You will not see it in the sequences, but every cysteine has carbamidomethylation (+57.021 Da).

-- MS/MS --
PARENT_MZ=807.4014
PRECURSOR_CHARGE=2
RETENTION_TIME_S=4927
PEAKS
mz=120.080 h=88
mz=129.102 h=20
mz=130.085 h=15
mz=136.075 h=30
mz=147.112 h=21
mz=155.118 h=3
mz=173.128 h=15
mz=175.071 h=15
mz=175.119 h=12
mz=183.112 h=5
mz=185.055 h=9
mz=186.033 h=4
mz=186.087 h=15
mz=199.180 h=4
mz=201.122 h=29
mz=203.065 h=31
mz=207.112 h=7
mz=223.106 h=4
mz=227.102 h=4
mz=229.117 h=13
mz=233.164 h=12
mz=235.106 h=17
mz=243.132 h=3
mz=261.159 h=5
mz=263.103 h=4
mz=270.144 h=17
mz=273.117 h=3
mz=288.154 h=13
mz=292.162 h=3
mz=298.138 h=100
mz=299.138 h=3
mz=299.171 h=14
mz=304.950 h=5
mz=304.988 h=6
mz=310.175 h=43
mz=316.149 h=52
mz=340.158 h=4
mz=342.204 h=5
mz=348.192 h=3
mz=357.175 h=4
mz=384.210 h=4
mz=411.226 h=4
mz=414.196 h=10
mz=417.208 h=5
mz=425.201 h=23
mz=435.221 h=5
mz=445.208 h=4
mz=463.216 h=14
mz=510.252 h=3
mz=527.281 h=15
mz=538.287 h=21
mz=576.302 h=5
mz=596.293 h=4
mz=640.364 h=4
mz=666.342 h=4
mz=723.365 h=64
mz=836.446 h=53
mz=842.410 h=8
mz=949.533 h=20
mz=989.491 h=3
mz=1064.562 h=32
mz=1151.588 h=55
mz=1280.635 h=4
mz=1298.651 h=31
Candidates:
1) DSIFSN[Deamidated]LIGQLDYK [99%]
Calculated mass: 1612.7985 Da; Mass error: -6.3 ppm; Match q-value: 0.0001; From protein: Trifunctional enzyme subunit alpha, mitochondrial (Hadha, Q8BMS1); Protein's organism: Mus musculus; Precursor neutral mass: 1612.788 Da
Peak annotations: 120.080 F immonium, 129.102 y1-H2O, 130.085 y1-NH3, 136.075 Y immonium, 147.112 y1, 173.128 int SI-CO, 175.071 a2, 183.112 int SI-H2O, 185.055 b2-H2O, 186.087 int GQ, 201.122 int SI, 203.065 b2, 207.112 int FS-CO, 229.117 int N[Deamidated]L, 233.164 int IF-CO, 235.106 int FS, 261.159 int IF, 288.154 a3, 292.162 y2-H2O, 298.138 b3-H2O, 299.171 int IGQ, 310.175 y2, 316.149 b3, 342.204 int N[Deamidated]LI, 348.192 int SIF, 357.175 int QLD, 414.196 int GQLD, 425.201 y3, 435.221 a4, 445.208 b4-H2O, 463.216 b4, 538.287 y4, 576.302 y10++, 666.342 y5, 723.365 y6, 836.446 y7, 949.533 y8, 1064.562 y9, 1151.588 y10, 1280.635 y11-H2O, 1298.651 y11

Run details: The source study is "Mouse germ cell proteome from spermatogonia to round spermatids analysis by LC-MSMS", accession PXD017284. Sample species: Mus musculus. Experimental condition: material: male germ cells; fraction: fraction 2. Enzymatic digestion was performed using trypsin. Tandem mass spectra were obtained on Q Exactive HF by means of HCD fragmentation.